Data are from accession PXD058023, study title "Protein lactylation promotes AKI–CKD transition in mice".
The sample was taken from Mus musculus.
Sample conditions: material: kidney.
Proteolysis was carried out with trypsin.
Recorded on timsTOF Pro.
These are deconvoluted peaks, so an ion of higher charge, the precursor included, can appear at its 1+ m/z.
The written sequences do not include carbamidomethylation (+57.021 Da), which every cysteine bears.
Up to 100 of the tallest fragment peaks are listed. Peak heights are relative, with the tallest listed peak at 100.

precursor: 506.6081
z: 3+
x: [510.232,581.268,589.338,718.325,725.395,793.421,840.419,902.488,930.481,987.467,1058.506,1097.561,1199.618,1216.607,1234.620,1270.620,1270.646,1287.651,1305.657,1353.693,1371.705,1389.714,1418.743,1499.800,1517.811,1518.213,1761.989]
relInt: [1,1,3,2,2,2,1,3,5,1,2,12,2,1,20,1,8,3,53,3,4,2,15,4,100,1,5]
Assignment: VIAHGK[+72.0211]DHPTAATK (prob. 70%)
Neutral mass: 1516.802 Da
Annotated peaks: 1517.811 p, 1305.657 y12, 1234.620 y11, 1418.743 y13, 1097.561 y10, 1270.646 b12, 930.481 b8, 1371.705 b13, 1287.651 y12-H2O, 1353.693 b13-H2O, 902.488 a8, 793.421 b7, 725.395 y7, 1199.618 b11, 840.419 y8, 1216.607 y11-H2O, 510.232 internal HGK[+72.0211]D